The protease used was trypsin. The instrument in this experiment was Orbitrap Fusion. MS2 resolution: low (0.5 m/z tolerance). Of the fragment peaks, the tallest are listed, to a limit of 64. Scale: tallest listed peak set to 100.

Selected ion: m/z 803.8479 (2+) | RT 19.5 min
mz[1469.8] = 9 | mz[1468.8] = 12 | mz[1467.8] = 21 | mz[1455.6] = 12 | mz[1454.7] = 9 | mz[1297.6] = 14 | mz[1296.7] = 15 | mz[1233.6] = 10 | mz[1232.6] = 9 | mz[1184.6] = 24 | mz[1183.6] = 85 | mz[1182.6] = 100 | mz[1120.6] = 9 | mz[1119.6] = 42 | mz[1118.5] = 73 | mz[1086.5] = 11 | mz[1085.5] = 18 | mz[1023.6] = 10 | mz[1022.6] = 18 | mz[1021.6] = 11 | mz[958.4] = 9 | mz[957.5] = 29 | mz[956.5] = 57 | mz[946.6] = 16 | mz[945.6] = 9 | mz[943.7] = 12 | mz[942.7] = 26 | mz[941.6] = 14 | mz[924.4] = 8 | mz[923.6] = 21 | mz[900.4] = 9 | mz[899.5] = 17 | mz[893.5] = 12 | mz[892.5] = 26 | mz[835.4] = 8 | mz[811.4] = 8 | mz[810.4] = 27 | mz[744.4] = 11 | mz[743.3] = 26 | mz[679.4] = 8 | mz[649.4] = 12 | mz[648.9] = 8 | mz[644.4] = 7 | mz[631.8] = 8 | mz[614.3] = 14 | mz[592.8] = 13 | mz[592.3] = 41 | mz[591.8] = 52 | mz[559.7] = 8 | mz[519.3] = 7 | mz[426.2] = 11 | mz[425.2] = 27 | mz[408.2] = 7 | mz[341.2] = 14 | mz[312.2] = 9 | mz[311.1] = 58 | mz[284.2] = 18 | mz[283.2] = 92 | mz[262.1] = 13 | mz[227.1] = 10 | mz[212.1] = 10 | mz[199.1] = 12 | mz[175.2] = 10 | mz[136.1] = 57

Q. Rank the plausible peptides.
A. YFNPEGGVEYM(+15.99)ER
ID confidence: very strong

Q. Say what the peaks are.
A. [(175.2, "y1+"), (283.2, "a2+"), (311.1, "b2+"), (408.2, "b3-NH3+"), (425.2, "b3+"), (591.8, "y10++"), (614.3, "y4+"), (648.9, "y11++"), (743.3, "y5+"), (744.4, "y5+ M+1"), (899.5, "y7+"), (900.4, "y7+ M+1"), (956.5, "y8+"), (957.5, "y8+ M+1"), (1085.5, "y9+"), (1086.5, "y9+ M+1"), (1182.6, "y10+"), (1183.6, "y10+ M+1"), (1296.7, "y11+"), (1297.6, "y11+ M+1")]